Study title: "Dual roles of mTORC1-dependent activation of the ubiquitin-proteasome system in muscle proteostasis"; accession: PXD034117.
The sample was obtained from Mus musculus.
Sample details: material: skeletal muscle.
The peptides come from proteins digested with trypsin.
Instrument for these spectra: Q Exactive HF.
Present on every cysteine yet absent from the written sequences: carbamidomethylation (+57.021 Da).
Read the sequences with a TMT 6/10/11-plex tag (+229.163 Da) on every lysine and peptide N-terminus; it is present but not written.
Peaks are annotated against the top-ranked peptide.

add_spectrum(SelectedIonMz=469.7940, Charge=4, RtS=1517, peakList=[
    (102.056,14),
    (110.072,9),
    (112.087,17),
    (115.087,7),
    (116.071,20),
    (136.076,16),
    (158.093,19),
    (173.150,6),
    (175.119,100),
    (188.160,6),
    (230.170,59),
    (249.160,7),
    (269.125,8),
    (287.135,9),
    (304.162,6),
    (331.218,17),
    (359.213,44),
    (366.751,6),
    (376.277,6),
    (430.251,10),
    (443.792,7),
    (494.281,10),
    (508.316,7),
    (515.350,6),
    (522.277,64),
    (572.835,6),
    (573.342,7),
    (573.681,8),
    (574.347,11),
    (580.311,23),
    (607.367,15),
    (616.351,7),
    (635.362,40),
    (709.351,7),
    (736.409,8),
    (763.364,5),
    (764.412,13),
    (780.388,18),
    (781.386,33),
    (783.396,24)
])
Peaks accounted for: 175.119 is y1 +R | 366.751 is y4++ +SIK | 359.213 is b1 +E | 430.251 is b2 +A | 443.792 is b4++ +VK | 508.316 is b5++ +E | 572.835 is b6++ +E | 616.351 is b7++ +S | 158.093 is y1-NH3 | 515.350 is y2-NH3 | 331.218 is a1 | 102.056 is immonium E | 112.087 is immonium R-NH3 | 230.170 is intact tag | 573.342 is b6++ isotope
Sequences that fit:
#1 EAVKEESIKR (confidence 99%)
Mods: only the fixed ones
Elemental formula: C74[13C]12H149N18[15N]3O24
Precursor mass error: +3.8 ppm
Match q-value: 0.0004